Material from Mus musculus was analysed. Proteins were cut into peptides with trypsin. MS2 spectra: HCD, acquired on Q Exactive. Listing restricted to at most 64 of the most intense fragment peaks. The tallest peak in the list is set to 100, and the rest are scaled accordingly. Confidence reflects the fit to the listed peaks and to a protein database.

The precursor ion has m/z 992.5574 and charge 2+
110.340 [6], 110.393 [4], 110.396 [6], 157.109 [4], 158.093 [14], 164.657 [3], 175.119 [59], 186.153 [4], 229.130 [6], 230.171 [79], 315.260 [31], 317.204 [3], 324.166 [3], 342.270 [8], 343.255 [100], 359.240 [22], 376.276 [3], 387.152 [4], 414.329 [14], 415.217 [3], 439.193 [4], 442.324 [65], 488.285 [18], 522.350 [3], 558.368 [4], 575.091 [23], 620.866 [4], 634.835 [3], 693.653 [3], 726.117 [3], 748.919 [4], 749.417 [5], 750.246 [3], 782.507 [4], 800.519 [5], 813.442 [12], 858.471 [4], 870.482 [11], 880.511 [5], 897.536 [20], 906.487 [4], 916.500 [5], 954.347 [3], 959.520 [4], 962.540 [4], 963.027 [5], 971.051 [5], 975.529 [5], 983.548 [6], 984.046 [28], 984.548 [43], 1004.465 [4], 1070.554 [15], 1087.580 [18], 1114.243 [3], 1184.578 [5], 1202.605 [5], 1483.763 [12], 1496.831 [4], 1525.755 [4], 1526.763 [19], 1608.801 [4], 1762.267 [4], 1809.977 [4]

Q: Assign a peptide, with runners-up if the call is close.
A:
  [+229.1629]-LVPSRDQTLQEELAR: very strong, 99%

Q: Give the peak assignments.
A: 157.11 y1-18, 158.09 y1-17, 175.12 y1, 229.13 y2-17, 230.17 cleaved tag, 315.26 a1, 343.26 b1, 359.24 y3, 387.15 int. QEE, 414.33 a2, 442.32 b2, 488.29 y4, 748.92 b11(2+), 749.42 b11(2+) M+1, 782.51 b5, 813.44 b12(2+), 858.47 y7, 880.51 b6-17, 897.54 b6, 959.52 y8, 983.55 p-18(2+), 984.05 p-17(2+), 984.55 p-17(2+) M+1, 1070.55 y9-17, 1087.58 y9, 1202.61 y10, 1496.83 b11, 1525.76 y13-17

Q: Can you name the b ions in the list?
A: b1, b2, b5, b6, b11 and b12.

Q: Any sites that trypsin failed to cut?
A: Missed cleavages: 1; C-terminal to R5.